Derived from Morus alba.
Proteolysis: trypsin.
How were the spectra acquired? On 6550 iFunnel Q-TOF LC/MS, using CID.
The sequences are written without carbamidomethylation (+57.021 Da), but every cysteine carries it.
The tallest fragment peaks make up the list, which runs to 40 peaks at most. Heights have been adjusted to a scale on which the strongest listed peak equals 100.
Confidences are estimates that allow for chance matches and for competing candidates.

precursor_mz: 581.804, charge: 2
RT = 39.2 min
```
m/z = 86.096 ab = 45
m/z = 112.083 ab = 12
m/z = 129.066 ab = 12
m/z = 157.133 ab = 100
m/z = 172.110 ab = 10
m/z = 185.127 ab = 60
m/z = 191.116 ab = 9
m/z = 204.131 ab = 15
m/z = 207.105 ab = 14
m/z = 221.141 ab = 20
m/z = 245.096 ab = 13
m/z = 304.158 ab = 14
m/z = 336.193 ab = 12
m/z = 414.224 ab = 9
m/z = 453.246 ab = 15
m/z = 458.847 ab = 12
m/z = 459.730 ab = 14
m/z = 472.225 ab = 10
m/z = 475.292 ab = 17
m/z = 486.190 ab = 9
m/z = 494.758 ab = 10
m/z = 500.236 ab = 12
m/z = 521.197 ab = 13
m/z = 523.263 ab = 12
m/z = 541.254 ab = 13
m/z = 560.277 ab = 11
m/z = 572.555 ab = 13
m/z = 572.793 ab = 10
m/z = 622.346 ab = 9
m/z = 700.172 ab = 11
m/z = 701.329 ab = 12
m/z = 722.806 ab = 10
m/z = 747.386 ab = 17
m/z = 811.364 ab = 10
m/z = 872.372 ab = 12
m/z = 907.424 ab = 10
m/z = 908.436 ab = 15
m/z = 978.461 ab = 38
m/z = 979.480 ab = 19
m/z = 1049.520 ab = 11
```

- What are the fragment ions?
  204.131  y2
475.292  y5
907.424  y9
978.461  y10
1049.520  y11
185.127  b2
500.236  b5
157.133  a2
572.793  parent-H2O++
86.096  L/I immonium

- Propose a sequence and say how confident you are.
  LAADESTGTIGK 0.99